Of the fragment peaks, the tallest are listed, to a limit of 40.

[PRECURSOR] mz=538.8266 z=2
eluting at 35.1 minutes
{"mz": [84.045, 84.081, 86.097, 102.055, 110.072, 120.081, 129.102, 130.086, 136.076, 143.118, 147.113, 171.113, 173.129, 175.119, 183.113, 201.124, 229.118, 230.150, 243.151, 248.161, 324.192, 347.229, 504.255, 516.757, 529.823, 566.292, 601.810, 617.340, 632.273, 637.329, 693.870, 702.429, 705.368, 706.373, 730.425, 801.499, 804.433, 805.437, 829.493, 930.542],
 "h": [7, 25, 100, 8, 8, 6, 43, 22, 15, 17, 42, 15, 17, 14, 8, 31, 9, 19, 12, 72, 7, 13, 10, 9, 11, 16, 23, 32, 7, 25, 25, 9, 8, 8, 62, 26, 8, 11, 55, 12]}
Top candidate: RAFELLVTK 99%
Mods: none; Molecular formula: C50H85N13O13; Calculated monoisotopic mass: 1075.6390 Da; Intensity explained: 73%; Bond coverage: 5 of 8; Protein's organism: Cupriavidus necator; Neutral mass: 1075.639 Da; Stretches of unproven order: R1-E4
Labelled peaks: 86.097 [imm. L/I]; 248.161 [y2]; 730.425 [b6]; 829.493 [b7]; 129.102 [y1-H2O]; 147.113 [y1]; 617.340 [b5]; 201.124 [internal-VT]; 801.499 [a7]; 84.081 [imm. K-NH3]; 130.086 [y1-NH3]; 230.150 [y2-H2O]; 173.129 [internal-VT-CO]; 347.229 [y3]; 930.542 [b8]; 529.823 [parent-H2O^2+]; 504.255 [b4]; 702.429 [a6]; 183.113 [internal-VT-H2O]; 102.055 [imm. E]; 84.045 [imm. E-H2O]; 120.081 [imm. F]

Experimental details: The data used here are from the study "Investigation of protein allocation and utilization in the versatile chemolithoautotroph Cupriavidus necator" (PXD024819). Sample origin: Cupriavidus necator H16. Conditions of this sample: strain: H16 (DSM 428); genome: GCA_000009285.2; material: whole cells; setting: chemostat steady state; medium: minimal medium, ammonium limitation (fructose carbon source); dilution rate: 0.20 per hour. The proteins were cleaved with trypsin. Acquired on Q Exactive HF with HCD.